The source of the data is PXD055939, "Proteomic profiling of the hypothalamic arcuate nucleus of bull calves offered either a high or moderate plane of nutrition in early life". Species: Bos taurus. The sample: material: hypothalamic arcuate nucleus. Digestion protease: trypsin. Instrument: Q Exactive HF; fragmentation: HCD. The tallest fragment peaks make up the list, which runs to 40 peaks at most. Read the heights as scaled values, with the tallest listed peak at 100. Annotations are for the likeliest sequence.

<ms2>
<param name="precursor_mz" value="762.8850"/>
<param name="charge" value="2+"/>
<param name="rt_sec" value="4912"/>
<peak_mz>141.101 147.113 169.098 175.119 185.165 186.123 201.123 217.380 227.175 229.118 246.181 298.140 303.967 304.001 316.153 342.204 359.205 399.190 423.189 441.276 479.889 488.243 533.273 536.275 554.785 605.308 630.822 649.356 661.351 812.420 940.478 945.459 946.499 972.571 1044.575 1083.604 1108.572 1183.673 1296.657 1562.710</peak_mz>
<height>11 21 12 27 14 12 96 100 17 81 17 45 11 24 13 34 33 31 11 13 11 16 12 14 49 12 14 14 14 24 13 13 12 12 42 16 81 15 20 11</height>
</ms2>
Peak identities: 147.113 is y1, 423.189 is y3, 536.275 is y4, 649.356 is y5, 812.420 is y6, 940.478 is y7, 1108.572 is y9, 554.785 is y9++, 605.308 is y10++, 1296.657 is y11, 229.118 is b2, 316.153 is b3, 1044.575 is y9-CH4SO, 298.140 is b3-H2O, 399.190 is b4-H2O, 201.123 is a2, 141.101 is internal-PA-CO, 169.098 is internal-PA, 227.175 is internal-IL
Candidates, best first:
  DLSTPAQYILM[Oxidation]EK (99%)
Elemental formula: C67H109N15O23S; Calculated monoisotopic mass: 1523.7541 Da; Backbone bonds with an ion: 9 of 12; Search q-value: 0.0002; Taxon: Bos taurus